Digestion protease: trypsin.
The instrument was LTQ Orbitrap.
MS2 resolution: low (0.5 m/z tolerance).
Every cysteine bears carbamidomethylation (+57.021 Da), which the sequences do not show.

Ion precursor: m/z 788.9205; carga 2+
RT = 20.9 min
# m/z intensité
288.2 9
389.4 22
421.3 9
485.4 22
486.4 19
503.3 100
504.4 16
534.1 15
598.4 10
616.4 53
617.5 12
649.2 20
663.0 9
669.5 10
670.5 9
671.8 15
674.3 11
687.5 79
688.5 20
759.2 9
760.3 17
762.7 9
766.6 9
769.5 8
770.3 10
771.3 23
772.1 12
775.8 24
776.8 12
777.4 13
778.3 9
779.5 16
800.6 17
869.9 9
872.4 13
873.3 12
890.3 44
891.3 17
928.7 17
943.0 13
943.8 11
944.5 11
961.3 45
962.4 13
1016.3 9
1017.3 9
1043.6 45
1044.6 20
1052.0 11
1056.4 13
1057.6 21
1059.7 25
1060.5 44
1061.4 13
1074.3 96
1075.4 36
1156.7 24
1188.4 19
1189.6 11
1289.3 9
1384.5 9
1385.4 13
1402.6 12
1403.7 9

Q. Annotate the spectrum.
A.
288.2  y2
389.4  y3
421.3  b4
485.4  y4-H2O
503.3  y4
504.4  y4 iso1
534.1  b5
598.4  y5-H2O
616.4  y5
617.5  y5 iso1
649.2  b6
687.5  y6
688.5  y6 iso1
759.2  b7-H2O
760.3  b7-NH3
777.4  b7
800.6  y7
872.4  b8-H2O
890.3  b8
891.3  b8 iso1
928.7  y8
944.5  b9-NH3
961.3  b9
962.4  b9 iso1
1043.6  y9
1044.6  y9 iso1
1057.6  b10-NH3
1074.3  b10
1075.4  b10 iso1
1156.7  y10
1402.6  b13
1403.7  b13 iso1

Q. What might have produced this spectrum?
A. {"AYGEIDQLAINTIR": "99%"}

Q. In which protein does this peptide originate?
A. Transketolase (LEL_09382, A0A168C0V2, Akanthomyces lecanii), residues 2 to 15.

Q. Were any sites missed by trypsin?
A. None.

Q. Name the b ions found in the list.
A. b4, b5, b6, b7, b8, b9, b10 and b13.

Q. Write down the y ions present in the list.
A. y2, y3, y4, y5, y6, y7, y8, y9 and y10.